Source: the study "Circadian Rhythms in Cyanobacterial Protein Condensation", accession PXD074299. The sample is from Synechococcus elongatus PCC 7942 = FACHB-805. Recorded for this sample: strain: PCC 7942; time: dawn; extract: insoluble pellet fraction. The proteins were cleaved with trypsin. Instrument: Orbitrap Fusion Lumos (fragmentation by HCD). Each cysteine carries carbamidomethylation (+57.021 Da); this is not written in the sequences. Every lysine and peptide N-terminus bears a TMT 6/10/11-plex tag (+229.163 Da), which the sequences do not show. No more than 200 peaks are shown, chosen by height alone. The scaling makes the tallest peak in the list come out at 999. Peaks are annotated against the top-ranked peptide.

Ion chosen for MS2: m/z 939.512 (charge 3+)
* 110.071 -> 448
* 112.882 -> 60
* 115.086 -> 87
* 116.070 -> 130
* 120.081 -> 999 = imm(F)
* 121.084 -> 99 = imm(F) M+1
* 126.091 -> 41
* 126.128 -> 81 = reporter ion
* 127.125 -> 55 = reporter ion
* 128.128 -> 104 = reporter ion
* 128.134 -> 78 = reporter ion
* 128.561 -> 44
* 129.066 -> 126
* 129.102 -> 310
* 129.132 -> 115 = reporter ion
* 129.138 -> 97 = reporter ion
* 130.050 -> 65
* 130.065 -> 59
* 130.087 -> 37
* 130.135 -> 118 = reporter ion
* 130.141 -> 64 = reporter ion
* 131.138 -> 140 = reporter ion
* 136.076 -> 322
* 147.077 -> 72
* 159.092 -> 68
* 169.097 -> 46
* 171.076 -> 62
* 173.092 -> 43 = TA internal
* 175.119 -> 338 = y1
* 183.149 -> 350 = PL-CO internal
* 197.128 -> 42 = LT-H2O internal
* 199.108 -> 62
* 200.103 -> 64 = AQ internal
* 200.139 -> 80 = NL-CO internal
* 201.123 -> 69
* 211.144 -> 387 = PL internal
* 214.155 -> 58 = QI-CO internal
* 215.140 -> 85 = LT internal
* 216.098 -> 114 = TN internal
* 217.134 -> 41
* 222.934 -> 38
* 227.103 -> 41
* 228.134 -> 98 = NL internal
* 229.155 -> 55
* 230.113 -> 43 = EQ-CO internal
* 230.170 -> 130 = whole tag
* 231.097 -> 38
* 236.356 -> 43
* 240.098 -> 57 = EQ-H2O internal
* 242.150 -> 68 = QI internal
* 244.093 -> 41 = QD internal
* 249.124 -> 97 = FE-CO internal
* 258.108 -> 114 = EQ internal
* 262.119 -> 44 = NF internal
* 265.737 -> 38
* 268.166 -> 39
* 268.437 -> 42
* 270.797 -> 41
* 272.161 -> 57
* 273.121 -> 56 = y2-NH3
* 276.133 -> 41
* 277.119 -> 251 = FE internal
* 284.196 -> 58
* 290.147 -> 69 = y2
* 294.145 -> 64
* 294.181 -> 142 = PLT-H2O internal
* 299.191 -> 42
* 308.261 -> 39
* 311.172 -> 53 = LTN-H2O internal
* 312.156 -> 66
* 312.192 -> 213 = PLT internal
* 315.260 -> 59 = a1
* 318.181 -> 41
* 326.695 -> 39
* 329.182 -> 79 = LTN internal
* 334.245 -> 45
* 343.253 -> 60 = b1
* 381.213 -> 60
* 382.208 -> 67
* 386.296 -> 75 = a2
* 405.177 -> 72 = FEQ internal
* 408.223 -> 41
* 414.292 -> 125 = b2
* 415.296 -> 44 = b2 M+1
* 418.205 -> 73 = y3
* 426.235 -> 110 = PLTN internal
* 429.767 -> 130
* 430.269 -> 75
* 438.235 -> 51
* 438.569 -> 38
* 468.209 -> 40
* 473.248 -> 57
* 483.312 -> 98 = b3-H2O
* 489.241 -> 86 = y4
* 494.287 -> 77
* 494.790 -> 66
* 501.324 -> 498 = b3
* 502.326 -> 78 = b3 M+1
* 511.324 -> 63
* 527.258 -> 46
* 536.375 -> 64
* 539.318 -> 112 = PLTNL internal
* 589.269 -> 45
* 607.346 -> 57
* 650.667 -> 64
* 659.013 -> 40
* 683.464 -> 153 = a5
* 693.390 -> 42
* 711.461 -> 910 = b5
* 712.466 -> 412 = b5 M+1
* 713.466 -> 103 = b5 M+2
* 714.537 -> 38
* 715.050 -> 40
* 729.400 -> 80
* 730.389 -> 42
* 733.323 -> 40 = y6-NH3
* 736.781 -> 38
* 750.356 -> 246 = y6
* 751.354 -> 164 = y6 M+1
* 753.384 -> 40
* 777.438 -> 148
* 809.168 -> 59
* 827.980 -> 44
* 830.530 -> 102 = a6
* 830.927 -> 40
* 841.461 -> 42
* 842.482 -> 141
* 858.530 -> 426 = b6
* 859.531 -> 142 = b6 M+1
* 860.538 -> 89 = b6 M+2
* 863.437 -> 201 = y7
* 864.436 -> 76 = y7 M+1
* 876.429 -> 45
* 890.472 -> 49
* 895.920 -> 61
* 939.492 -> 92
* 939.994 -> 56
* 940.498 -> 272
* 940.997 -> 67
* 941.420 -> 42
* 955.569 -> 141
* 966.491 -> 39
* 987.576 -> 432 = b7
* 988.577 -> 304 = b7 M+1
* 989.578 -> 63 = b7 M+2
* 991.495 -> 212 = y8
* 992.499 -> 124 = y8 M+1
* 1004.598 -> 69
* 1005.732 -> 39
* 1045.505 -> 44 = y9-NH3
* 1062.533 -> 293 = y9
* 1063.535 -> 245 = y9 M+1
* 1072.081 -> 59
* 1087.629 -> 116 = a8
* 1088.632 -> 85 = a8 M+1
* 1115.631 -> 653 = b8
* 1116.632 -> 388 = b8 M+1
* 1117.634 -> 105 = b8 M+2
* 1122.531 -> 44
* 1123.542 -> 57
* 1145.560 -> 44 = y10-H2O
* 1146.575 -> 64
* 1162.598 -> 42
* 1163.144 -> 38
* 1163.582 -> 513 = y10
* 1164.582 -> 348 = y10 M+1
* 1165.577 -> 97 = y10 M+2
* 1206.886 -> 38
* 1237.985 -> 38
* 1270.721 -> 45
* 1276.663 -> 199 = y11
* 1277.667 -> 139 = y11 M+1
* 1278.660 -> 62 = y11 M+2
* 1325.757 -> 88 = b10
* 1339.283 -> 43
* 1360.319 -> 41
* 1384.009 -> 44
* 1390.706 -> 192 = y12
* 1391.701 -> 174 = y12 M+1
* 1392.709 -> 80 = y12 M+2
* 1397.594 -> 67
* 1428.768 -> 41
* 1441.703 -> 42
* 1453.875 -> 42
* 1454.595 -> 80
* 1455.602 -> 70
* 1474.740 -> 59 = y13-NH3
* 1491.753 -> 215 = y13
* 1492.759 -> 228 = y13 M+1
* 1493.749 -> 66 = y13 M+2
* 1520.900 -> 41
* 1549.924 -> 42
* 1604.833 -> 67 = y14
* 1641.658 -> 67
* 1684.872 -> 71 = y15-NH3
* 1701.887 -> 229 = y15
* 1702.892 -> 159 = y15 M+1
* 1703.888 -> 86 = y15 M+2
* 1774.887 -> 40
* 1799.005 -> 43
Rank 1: LASPLFEQPLTNLTAQINFAQDR
Assignment confidence: 99%
Elemental formula: C124[13C]4H203N32[15N]O38 | Monoisotopic mass: 2815.5071 Da | Backbone bonds with an ion: 20 of 22 | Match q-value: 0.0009 | Precursor neutral mass: 2815.514 Da | Residues whose order the peaks leave open: P4-L5, N18-F19